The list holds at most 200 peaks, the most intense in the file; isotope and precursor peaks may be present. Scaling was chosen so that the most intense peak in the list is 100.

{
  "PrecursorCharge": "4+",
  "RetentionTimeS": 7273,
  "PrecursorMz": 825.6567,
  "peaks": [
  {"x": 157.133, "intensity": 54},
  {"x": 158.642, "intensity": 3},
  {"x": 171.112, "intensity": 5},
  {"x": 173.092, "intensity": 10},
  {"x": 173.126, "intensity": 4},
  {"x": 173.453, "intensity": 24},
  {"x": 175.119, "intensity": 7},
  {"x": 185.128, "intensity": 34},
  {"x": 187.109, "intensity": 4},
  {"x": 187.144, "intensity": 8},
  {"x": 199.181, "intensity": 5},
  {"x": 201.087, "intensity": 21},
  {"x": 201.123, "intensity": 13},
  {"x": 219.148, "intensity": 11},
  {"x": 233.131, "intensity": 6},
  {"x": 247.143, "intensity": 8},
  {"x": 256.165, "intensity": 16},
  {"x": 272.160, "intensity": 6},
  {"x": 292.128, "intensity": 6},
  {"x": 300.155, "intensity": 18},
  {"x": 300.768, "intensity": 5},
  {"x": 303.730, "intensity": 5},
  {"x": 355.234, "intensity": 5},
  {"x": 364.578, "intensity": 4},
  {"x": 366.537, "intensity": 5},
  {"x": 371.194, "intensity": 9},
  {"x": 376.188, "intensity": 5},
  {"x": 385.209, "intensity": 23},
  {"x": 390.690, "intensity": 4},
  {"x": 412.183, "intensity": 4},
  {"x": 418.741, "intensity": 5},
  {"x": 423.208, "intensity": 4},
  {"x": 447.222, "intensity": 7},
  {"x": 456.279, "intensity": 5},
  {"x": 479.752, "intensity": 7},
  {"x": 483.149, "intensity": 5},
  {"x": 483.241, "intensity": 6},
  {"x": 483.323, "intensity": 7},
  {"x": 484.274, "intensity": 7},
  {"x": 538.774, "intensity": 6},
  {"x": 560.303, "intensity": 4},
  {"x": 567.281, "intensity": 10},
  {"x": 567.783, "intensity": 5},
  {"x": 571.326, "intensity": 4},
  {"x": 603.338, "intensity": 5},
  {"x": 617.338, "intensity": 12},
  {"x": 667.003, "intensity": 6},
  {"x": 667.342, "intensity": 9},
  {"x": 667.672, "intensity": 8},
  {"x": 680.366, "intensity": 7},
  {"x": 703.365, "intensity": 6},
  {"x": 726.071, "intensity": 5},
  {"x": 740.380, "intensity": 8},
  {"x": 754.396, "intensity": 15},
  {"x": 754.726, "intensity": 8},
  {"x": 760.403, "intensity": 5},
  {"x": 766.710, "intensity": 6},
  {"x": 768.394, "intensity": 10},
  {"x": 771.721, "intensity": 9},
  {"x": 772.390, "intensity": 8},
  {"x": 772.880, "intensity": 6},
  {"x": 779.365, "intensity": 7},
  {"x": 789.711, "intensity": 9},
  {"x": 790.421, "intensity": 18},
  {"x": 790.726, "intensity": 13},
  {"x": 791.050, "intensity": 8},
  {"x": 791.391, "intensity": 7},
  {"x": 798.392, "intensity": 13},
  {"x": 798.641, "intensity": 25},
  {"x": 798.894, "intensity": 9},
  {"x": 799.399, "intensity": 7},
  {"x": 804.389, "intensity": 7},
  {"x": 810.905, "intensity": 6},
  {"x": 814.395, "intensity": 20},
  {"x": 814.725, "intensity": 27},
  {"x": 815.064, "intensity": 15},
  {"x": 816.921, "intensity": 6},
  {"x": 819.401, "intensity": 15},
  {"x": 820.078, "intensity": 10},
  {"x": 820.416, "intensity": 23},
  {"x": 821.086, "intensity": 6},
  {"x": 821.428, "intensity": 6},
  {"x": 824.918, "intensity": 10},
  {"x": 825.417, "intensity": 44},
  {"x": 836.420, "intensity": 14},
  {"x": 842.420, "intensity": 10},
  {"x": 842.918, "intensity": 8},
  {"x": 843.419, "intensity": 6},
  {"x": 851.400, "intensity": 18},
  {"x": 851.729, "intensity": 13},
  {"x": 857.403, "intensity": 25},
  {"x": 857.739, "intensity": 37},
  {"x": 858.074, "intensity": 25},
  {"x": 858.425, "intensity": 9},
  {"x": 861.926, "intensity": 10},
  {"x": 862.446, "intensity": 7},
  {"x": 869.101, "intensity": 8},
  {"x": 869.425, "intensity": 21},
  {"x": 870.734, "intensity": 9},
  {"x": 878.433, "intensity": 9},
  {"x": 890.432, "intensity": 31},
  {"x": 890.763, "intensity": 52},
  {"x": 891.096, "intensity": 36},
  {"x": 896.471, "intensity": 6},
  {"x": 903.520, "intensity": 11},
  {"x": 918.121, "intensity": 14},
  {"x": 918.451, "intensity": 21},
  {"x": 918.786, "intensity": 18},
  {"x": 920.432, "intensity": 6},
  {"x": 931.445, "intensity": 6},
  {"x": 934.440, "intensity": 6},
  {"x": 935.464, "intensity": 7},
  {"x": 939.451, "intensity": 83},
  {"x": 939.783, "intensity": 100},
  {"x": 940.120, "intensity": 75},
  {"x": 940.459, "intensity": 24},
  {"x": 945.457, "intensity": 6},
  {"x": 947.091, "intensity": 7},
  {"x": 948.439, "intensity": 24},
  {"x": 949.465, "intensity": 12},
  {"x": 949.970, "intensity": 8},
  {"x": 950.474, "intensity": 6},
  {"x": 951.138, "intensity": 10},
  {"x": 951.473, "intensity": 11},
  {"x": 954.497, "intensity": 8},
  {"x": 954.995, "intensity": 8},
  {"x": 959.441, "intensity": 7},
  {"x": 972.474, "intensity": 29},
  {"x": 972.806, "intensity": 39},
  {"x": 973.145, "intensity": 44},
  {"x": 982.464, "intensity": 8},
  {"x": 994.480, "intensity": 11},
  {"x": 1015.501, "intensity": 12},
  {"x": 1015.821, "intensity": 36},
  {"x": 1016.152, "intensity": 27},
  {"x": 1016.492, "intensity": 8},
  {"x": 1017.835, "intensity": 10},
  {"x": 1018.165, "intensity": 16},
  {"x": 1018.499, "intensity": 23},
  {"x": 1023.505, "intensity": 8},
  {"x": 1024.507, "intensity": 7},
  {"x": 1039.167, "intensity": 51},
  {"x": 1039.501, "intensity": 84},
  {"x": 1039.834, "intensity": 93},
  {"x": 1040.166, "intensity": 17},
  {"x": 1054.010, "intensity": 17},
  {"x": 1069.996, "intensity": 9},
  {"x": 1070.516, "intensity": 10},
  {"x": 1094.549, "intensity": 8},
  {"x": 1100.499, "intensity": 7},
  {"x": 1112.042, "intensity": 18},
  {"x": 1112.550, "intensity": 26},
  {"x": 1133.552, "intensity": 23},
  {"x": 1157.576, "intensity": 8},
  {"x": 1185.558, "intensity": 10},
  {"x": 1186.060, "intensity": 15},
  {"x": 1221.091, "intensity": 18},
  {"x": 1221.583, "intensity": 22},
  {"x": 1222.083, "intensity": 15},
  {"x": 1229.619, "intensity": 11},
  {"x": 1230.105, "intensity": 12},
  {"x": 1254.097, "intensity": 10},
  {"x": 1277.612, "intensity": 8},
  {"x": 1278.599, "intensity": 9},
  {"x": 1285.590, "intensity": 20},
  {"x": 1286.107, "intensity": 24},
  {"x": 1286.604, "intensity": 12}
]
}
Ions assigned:
y1 +R	175.119
y6	617.338
y8 +SD	819.401
y9 +E	948.439
y10++ +K	538.774
y11 +G	1133.552
y11++	567.281
y13++ +LL	680.366
y16++ +YAE	861.926
y18++ +GK	954.497
y21++ +GEE	1112.042
y22++ +M[Oxidation]	1185.558
y22+++	790.726
y23++ +A	1221.091
y23+++	814.395
y24++ +E	1285.590
y24+++	857.403
y25+++ +V	890.432
y26+++ +F	939.451
y27+++ +V	972.474
y28+++ +E	1015.501
y29+++ +A	1039.167
b2 +AI	185.128
b3 +A	256.165
b4 +E	385.209
b5 +V	484.274
y12-NH3	1229.619
a2	157.133
a5	456.279
int LG	171.112
int AE-CO	173.092
int AE	201.087
int VF-CO	219.148
int VF	247.143
int AEV	300.155
int EVF	376.188
int AEVF	447.222
y11++ isotope	567.783
y23+++ isotope	814.725
y23+++ 2nd isotope	815.064
y24+++ isotope	857.739
y24+++ 2nd isotope	858.074
y25+++ isotope	890.763
y25+++ 2nd isotope	891.096
y26+++ isotope	939.783
y26+++ 2nd isotope	940.120
y26+++ 3rd isotope	940.459
y18++ isotope	954.995
y27+++ isotope	972.806
y27+++ 2nd isotope	973.145
y29+++ isotope	1039.501
y29+++ 2nd isotope	1039.834
y29+++ 3rd isotope	1040.166
y21++ isotope	1112.550
y22++ isotope	1186.060
y23++ isotope	1221.583
y23++ 2nd isotope	1222.083
Best match: AIAEVFVEAM[Oxidation]GEEGKYAELLGKESDTNAGVR
P(correct): 99%
PTMs: oxidation on M10 | Molecular formula: C142H227N37O51S | Calculated monoisotopic mass: 3298.6027 Da | Mass error: -1.5 ppm | Intensity explained: 57% | Cleavages seen: 18 of 30 | Source protein: D-ribose ABC transporter substrate-binding protein (WMQ36_02005, A0ABV1D021) | Position in protein: 185-215 | Taxon: Enterocloster hominis | Observed mass: 3298.598 Da | Order taken from the database: A1-I2, G11-E13, G14-K15, Y16-E18, S24-D25, T26-V30

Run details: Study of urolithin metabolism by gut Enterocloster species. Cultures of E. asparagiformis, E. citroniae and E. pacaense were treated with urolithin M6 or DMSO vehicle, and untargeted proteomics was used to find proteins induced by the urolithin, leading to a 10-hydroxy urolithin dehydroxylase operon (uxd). Recorded for this sample: material: cell lysate; treatment: vehicle (DMSO); time: 4 h. Digestion of the proteins employed trypsin. Instrument of acquisition: Orbitrap Fusion.